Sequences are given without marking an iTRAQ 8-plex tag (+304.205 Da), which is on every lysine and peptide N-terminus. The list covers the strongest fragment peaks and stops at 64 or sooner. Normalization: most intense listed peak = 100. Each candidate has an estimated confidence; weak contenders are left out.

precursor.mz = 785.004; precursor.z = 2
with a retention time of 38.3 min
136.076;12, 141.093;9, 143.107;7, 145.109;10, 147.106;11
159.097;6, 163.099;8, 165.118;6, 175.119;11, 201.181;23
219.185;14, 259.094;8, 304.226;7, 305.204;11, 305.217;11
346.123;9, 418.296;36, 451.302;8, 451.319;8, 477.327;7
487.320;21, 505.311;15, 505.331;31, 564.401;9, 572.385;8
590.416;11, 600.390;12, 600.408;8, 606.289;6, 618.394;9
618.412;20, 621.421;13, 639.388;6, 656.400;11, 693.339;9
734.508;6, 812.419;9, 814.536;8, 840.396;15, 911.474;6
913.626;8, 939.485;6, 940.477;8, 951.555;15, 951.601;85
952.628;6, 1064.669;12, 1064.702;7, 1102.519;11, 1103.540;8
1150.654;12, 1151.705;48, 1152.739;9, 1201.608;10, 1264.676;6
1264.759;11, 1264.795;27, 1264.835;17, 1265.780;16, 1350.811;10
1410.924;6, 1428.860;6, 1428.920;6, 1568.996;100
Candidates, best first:
#1 LSIPVVPLVATR (confidence 99%)
Elemental formula: C66[13C]7H129N18[15N]O18 | Theoretical neutral mass: 1567.9968 Da | Bonds covered: 6 of 11
Assigned peaks: 175.119 -> y1, 656.400 -> y6, 951.601 -> y9, 1064.669 -> y10, 1151.705 -> y11, 418.296 -> b1, 505.331 -> b2, 618.412 -> b3, 814.536 -> b5, 639.388 -> y6-NH3, 487.320 -> b2-H2O, 600.408 -> b3-H2O, 477.327 -> a2, 590.416 -> a3, 1568.996 -> precursor

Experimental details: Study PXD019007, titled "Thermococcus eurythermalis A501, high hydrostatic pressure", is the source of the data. The sample under study is from Thermococcus eurythermalis. The protease used was trypsin. Acquisition was done on TripleTOF 5600.